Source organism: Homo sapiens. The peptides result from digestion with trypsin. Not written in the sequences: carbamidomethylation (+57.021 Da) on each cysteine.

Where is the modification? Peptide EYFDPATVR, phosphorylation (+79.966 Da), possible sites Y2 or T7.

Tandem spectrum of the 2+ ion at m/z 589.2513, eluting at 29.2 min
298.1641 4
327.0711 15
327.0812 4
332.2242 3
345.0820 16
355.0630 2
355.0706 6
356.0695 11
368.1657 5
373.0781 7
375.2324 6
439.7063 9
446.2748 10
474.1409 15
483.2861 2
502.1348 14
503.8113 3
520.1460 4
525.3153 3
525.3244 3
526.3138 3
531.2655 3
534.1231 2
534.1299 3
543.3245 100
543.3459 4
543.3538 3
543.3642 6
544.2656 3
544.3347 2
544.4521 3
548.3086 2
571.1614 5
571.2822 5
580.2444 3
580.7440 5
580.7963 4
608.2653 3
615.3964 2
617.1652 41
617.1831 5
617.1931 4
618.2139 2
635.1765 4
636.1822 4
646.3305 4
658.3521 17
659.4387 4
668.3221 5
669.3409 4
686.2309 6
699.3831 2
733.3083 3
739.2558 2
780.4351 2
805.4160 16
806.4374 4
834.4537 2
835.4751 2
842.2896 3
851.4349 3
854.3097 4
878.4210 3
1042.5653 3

The modification is assigned to Y2: EY[Phospho]FDPATVR. Y2 accounts for y5 at 543.3245, y6 at 658.3521 and y7 at 805.4160, which T7 cannot do.

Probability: 0.99
Peak identities:
345.08: a2
355.07: b2-H2O
373.08: b2
375.23: y3
446.27: y4
502.13: b3-H2O
520.15: b3
525.32: y5-H2O
543.32: y5
580.24: parent-H2O++
580.74: parent-NH3++
617.17: b4-H2O
635.18: b4
658.35: y6
805.42: y7